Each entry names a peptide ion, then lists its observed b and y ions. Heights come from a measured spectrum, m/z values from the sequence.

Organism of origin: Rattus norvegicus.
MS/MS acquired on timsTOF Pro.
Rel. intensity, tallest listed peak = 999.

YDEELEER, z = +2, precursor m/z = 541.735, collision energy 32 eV
279.10	272	b2
304.16	215	y2
408.14	174	b3
433.20	431	y3
537.18	150	b4
546.29	999	y4
675.33	649	y5
804.37	966	y6
919.40	832	y7

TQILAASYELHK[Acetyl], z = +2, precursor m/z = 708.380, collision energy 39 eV
230.11	430	b2
326.18	393	y2
343.20	419	b3
439.27	481	y3
456.28	264	b4
527.32	259	b5
568.31	176	y4
598.36	513	b6
685.39	119	b7
731.37	280	y5
818.40	435	y6
889.44	352	y7
960.48	999	y8
1073.56	476	y9
1186.65	264	y10

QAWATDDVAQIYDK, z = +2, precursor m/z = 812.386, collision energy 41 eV
425.20	686	y3
538.29	959	y4
673.29	848	b6
737.38	202	y6
836.45	999	y7
887.39	545	b8
951.48	686	y8
958.43	434	b9
1066.51	605	y9
1167.55	666	y10
1238.59	444	y11
1424.67	555	y12

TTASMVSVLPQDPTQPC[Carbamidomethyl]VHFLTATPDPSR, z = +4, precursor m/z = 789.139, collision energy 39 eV
274.14	414	b3
359.20	999	y3
361.17	577	b4
492.21	81	b5
571.28	544	y5
591.28	382	b6
672.33	422	y6
678.31	422	b7
743.37	536	y7
844.42	406	y8
913.95	569	y16++
957.50	439	y9
962.47	715	y17++
1019.99	796	y18++
1104.57	560	y10
1132.54	390	y20++
1189.08	690	y21++
1241.63	276	y11

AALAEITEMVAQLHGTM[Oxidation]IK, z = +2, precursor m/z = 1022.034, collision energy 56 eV
256.17	313	b3
327.20	923	b4
456.25	347	b5
565.30	652	y5
569.33	643	b6
670.38	449	b7
702.36	508	y6
799.42	203	b8
815.44	999	y7
943.50	76	y8
1014.54	491	y9
1113.61	483	y10
1244.65	550	y11
1373.69	262	y12

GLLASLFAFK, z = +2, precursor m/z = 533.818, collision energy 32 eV
284.20	363	b3
294.18	525	y2
365.22	570	y3
512.29	562	y4
625.37	637	y5
712.40	873	y6
783.44	999	y7
896.52	659	y8

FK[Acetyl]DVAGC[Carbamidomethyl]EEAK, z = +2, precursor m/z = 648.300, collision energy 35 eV
218.15	225	y2
318.18	445	b2
347.19	178	y3
433.21	687	b3
476.24	87	y4
532.28	338	b4
603.31	113	b5
636.27	147	y5
660.34	131	b6
693.29	677	y6
764.32	750	y7
820.37	162	b7
863.39	592	y8
949.41	27	b8
978.42	999	y9
1078.45	67	b9
1148.53	178	y10
1149.49	131	b10

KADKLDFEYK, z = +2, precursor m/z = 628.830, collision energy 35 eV
310.18	291	y2
315.17	260	b3
439.22	385	y3
443.26	245	b4
586.29	364	y4
671.37	297	b6
701.31	999	y5
814.40	525	y6
818.44	245	b7
942.49	125	y7
947.48	281	b8
1057.52	473	y8
1110.55	354	b9
1128.56	333	y9

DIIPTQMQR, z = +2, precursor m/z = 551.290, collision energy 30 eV
229.12	304	b2
342.20	200	b3
434.22	136	y3
540.30	304	b5
562.28	254	y4
663.32	372	y5
760.38	999	y6
873.46	232	y7

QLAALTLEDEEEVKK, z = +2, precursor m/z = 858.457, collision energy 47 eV
313.19	525	b3
374.28	76	y3
384.22	999	b4
497.31	398	b5
503.32	406	y4
632.36	804	y5
761.40	652	y6
840.48	449	b8
876.43	372	y7
1005.47	559	y8
1118.56	398	y9
1219.61	229	y10
1332.69	440	y11
1403.73	542	y12
1474.76	440	y13

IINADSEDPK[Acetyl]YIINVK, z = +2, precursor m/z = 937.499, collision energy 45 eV
227.18	414	b2
246.18	352	y2
341.22	999	b3
360.22	471	y3
412.26	233	b4
473.31	437	y4
527.28	851	b5
586.39	534	y5
614.31	346	b6
743.36	221	b7
749.46	829	y6
858.38	272	b8
919.56	596	y7
955.44	182	b9
1016.61	948	y8
1125.54	233	b10
1131.64	148	y9
1260.68	255	y10
1288.61	420	b11
1347.72	369	y11
1401.69	187	b12
1462.74	57	y12